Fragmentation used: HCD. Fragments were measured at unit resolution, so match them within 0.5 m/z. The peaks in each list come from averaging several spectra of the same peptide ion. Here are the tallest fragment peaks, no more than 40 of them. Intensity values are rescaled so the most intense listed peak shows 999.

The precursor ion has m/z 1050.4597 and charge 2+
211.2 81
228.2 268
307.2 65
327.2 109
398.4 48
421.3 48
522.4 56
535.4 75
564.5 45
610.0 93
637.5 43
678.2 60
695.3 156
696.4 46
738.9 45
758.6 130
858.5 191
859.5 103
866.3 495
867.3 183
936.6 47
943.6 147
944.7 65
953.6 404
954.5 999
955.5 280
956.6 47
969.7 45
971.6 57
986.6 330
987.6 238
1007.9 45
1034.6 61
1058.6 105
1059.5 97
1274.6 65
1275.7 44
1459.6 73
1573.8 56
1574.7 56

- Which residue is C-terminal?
  Residue: lysine (K).

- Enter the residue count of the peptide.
  Residues: 18.

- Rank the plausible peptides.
  VQVAENGQSESLYC[+57.0215]NNC[+57.0215]K
Confidence in the match: firm, 99%

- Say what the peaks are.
  y7-NH3 (954.5) | y7-H2O (953.6) | y7-NH3 13C (955.5) | b2 (228.2) | y6 (858.5) | y5 (695.3) | b3 (327.2) | y8 (1058.6) | y6 13C (859.5) | b2-NH3 (211.2) | y4 (535.4) | y12 (1459.6) | y10 (1274.6) | y2 (307.2) | y7 (971.6) | y13 (1573.8) | y13 13C (1574.7) | y3 (421.3) | b4 (398.4) | y5 13C (696.4) | y10 13C (1275.7)

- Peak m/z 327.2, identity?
  m/z 327.2 represents b3, namely the first 3 residues (VQV), charge 1+.